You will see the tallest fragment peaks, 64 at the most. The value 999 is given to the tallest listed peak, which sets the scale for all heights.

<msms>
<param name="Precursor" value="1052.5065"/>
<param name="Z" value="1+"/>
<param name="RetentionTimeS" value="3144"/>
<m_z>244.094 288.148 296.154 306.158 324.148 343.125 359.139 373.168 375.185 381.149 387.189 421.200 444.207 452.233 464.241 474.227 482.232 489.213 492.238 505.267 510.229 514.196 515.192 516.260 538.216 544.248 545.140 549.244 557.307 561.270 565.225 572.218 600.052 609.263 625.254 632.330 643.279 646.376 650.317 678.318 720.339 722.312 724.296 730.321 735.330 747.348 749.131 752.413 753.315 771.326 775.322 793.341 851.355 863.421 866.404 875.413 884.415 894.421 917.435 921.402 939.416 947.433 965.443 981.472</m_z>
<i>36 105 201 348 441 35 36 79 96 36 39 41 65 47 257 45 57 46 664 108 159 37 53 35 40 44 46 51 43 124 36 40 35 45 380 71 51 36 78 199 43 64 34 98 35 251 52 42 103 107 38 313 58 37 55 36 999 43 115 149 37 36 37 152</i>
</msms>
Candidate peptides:
#1 APHWWDQL | 99%
Mods: none; Calculated mass: 1051.4876 Da; Precursor mass error: +11.1 ppm; Matched intensity: 73%; Bond coverage: 7 of 7; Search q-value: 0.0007; Protein: Alkaline ceramidase 2 (ACER2, Q5QJU3); Protein's organism: Homo sapiens; Residues the ladder does not order: none
Assigned peaks: y3 375.185, y4 561.270, y5 747.348, y6 884.415, y7 981.472, b3 306.158, b4 492.238, b5 678.318, b6 793.341, b7 921.402, y4-NH3 544.248, y5-NH3 730.321, y6-H2O 866.404, b4-H2O 474.227, b6-H2O 775.322, a4 464.241, a5 650.317, int. DQ 244.094, int. HW-CO 296.154, int. HW 324.148, int. WW 373.168, int. PHW 421.200, int. HWW 510.229, int. HWWD 625.254, int. PHWWD 722.312

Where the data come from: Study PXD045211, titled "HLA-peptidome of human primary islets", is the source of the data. Organism: Homo sapiens. Experimental condition: material: pancreatic islets; clinical group: non-diabetic donor; treatment: none (untreated); extract: HLA class I-bound peptides (W6/32 immunoprecipitation). Digestion enzyme: none used. Analysis was carried out on timsTOF SCP.